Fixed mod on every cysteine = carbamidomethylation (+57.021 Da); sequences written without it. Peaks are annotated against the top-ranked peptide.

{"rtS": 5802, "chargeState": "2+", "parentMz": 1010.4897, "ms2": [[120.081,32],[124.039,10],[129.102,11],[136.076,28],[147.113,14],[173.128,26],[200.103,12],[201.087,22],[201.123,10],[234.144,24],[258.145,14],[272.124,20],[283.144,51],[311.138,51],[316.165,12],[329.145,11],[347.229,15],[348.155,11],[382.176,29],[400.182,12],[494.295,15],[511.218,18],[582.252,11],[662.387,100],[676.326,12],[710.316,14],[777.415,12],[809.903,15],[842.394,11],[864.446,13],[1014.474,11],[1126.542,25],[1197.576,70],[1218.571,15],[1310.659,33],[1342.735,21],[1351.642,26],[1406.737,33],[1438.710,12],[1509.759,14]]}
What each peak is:
| m/z | ion |
|---|---|
| 147.11 | y1 +K |
| 234.14 | y2 +S |
| 347.23 | y3 +I |
| 494.30 | y4 +F |
| 662.39 | y6 +PA |
| 777.42 | y7 +D |
| 864.45 | y8 +S |
| 1126.54 | y10 +DF |
| 1197.58 | y11 +A |
| 1310.66 | y12 +I |
| 1438.71 | y13 +Q |
| 1509.76 | y14 +A |
| 311.14 | b2 +YF |
| 382.18 | b3 +A |
| 511.22 | b4 +E |
| 582.25 | b5 +A |
| 710.32 | b6 +Q |
| 129.10 | y1-H2O |
| 283.14 | a2 |
| 173.13 | IS-CO internal |
| 200.10 | AQ internal |
| 201.09 | AE internal |
| 201.12 | IS internal |
| 272.12 | AEA internal |
| 316.17 | PAF internal |
| 329.15 | EAQ internal |
| 348.16 | FAE internal |
| 400.18 | AEAQ internal |
| 120.08 | Imm-F |
| 136.08 | Imm-Y |
Leading candidate: YFAEAQIADFSDPAFISK
Probability correct: 99%
Lower-ranked matches: none in contention
Chemical formula: C95H134N20O29 | Mass error: +1.1 ppm | Bonds covered: 14 of 17 | Observed mass: 2018.965 Da | Residues whose order the peaks leave open: Y1-F2, D9-F10, P13-A14

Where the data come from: Sample species: Homo sapiens. The sample: extract: depleted plasma, basic reversed-phase peptide fraction; fraction: 2. MS/MS fragmentation: HCD.